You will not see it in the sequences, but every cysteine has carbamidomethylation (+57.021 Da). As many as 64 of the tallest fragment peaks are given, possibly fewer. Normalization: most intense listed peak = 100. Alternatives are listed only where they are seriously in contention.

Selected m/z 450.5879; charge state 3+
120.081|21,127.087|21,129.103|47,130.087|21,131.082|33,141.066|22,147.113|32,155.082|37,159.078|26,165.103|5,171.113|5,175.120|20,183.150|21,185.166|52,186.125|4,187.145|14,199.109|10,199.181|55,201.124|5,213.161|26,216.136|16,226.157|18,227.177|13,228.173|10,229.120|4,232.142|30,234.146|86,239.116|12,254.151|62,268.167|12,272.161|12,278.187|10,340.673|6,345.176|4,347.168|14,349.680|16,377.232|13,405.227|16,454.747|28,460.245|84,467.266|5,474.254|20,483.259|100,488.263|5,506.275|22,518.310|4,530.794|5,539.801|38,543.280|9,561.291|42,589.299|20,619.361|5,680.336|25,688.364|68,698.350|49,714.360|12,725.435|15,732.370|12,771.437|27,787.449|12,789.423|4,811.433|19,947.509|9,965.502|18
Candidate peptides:
- GTLLGPLHTPESK | 0.99
Modified residues: none
Bonds covered: 10 of 12
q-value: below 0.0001
Taxon: Arabidopsis thaliana
Order not fixed by the main ion series: G1-T2, P10-E11
Ion assignments: y1 = 147.11; y2 = 234.15; y4 = 460.25; y5 = 561.29; y6 = 698.35; y6++ = 349.68; y7 = 811.43; y8++ = 454.75; y9 = 965.50; y9++ = 483.26; y10++ = 539.80; b2 = 159.08; b3 = 272.16; y1-H2O = 129.10; y1-NH3 = 130.09; y2-H2O = 216.14; y3-H2O = 345.18; y5-H2O = 543.28; y6-H2O = 680.34; y6-H2O++ = 340.67; y9-H2O = 947.51; y9-H2O++ = 474.25; y10-H2O++ = 530.79; b2-H2O = 141.07; b3-H2O = 254.15; a2 = 131.08; GP-CO internal = 127.09; GP internal = 155.08; LG internal = 171.11; TP internal = 199.11; LL-CO internal = 199.18; LL internal = 227.18; HT internal = 239.12; LGP internal = 268.17; GPLH internal = 405.23

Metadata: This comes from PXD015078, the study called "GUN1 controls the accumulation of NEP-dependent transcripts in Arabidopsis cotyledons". The analysed material came from Arabidopsis thaliana. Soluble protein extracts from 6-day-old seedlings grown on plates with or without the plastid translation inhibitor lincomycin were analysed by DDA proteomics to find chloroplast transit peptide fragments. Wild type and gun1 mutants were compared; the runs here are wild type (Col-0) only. The sample: strain: Col-0; genotype: wild type; material: seedlings (cotyledons); treatment: lincomycin; time: 6 days after sowing; extract: soluble protein fraction. Protease: trypsin. Instrument: Q Exactive.